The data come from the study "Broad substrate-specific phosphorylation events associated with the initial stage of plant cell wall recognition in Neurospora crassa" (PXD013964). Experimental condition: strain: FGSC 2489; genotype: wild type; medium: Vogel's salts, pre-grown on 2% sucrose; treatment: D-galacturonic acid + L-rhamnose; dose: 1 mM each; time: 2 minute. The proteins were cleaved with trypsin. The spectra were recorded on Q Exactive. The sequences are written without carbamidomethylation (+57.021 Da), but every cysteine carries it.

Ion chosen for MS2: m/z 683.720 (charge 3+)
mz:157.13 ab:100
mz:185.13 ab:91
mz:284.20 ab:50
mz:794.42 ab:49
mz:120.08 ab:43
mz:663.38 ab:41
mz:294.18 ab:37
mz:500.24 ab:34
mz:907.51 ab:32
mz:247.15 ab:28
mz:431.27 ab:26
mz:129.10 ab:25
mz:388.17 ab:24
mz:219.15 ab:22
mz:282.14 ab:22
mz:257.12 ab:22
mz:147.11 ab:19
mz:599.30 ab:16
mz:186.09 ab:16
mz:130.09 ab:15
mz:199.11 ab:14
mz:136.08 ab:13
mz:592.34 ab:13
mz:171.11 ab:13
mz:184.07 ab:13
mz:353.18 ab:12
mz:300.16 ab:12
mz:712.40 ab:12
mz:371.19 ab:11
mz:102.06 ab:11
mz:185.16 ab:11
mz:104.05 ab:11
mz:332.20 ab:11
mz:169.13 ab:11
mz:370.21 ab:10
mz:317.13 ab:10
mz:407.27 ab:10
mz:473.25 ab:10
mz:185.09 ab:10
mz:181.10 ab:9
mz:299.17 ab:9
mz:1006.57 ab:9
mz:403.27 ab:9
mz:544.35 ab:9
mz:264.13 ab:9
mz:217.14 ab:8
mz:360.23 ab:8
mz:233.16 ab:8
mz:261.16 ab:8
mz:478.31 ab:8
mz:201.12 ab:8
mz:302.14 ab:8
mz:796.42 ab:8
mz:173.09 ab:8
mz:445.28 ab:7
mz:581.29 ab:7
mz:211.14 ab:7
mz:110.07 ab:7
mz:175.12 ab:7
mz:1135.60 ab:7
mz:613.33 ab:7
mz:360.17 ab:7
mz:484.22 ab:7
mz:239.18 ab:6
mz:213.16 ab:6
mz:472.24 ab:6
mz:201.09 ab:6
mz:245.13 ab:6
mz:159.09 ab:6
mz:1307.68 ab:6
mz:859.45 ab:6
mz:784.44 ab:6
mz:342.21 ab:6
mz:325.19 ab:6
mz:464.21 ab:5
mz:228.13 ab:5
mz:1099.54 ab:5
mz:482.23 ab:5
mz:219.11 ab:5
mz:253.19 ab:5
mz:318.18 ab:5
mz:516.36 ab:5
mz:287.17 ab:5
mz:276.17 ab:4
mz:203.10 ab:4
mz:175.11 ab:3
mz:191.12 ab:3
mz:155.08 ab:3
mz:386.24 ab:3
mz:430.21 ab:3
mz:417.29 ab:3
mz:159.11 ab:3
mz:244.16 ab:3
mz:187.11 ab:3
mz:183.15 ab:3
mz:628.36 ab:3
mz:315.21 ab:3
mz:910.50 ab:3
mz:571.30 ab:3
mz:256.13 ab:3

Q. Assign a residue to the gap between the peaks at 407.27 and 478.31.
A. The separation is 71.04, consistent with alanine (A) at residue mass 71.04.

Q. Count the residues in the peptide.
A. Number of residues: 19.

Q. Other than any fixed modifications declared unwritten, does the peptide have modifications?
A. No, there is none to report.

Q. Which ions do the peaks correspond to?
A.
m/z 147.11: y1+
m/z 294.18: y2+
m/z 407.27: y3+
m/z 478.31: y4+
m/z 592.34: y5+
m/z 663.38: y6+
m/z 332.20: y6++
m/z 794.42: y7+
m/z 907.51: y8+
m/z 1006.57: y9+
m/z 1135.60: y10+
m/z 185.13: b2+
m/z 284.20: b3+
m/z 431.27: b4+
m/z 544.35: b5+
m/z 129.10: y1-H2O+
m/z 130.09: y1-NH3+
m/z 276.17: y2-H2O+
m/z 157.13: a2+
m/z 403.27: a4+
m/z 516.36: a5+
m/z 155.08: internal TA-H2O
m/z 171.11: internal PT-CO
m/z 173.09: internal TA
m/z 181.10: internal PT-H2O
m/z 183.15: internal LP-CO
m/z 185.09: internal TT-H2O
m/z 185.16: internal IV-CO
m/z 186.09: internal AN
m/z 199.11: internal PT
m/z 201.09: internal AE
m/z 203.10: internal TT
m/z 211.14: internal LP
m/z 213.16: internal IV
m/z 217.14: internal IM-CO
m/z 219.15: internal VF-CO
m/z 233.16: internal FL-CO
m/z 245.13: internal IM
m/z 247.15: internal VF
m/z 257.12: internal ANA
m/z 261.16: internal FL
m/z 282.14: internal PTT-H2O
m/z 299.17: internal NAI
m/z 300.16: internal PTT
m/z 302.14: internal TAE
m/z 317.13: internal MAN
m/z 360.23: internal IVF
m/z 370.21: internal ANAI
m/z 371.19: internal PTTA
m/z 388.17: internal MANA
m/z 430.21: internal IMAN
m/z 500.24: internal PTTAE
m/z 599.30: internal PTTAEV
m/z 102.06: imm. E
m/z 104.05: imm. M
m/z 120.08: imm. F

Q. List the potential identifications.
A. AIVFLPTTAEVIMANAIFK
Posterior probability: 0.99

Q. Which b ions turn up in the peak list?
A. b2, b3, b4 and b5.

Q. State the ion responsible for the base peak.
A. You are looking at a2+ at m/z 157.13, which corresponds to the first 2 residues (AI), charge 1+, minus CO.